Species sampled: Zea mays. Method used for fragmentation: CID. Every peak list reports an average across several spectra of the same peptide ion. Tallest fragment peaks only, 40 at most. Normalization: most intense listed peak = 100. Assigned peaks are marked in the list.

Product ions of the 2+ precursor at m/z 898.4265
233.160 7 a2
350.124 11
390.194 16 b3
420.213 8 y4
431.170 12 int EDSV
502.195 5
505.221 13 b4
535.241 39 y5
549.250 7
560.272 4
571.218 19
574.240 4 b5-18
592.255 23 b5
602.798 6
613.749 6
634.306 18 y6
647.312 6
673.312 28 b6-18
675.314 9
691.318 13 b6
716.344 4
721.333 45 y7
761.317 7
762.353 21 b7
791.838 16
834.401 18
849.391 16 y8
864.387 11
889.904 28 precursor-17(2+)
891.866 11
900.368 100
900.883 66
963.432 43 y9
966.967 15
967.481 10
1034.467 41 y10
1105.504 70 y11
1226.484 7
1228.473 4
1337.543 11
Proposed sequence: FIEDSVAANQSVN(deam)GSTR 99%
Modified residues: deamidation on N13; Bonds covered: 11 of 16